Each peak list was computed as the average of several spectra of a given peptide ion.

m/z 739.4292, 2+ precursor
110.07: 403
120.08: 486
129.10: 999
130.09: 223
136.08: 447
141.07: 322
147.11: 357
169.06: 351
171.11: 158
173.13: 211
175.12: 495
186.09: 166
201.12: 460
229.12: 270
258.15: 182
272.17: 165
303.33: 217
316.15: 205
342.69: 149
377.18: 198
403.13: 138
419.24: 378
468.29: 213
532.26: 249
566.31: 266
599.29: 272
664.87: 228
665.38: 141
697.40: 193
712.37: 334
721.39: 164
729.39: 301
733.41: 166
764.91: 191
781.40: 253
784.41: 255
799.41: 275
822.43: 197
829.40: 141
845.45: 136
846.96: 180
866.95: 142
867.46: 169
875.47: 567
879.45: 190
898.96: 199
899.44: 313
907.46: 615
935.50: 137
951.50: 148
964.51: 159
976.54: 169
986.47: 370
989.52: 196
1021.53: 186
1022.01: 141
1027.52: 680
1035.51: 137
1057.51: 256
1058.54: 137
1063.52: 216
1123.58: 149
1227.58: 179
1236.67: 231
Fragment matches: 129.10 (y1-H2O) | 136.08 (Imm-Y) | 147.11 (y1) | 1236.67 (y10) | 130.09 (y1-NH3) | 258.15 (y2-H2O) | 976.54 (b8) | 1123.58 (y9)
Candidate peptides:
#1 KLLDYTIEIIEK [0.90]
Modified residues: none
Calculated monoisotopic mass: 1476.8439 Da
Explained intensity: 16%
Bonds covered: 4 of 11
Species: Escherichia coli
Order taken from the database: K1-L2, D4-E8, I9-E11

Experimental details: Material from Escherichia coli was analysed. Fragmentation was done with HCD.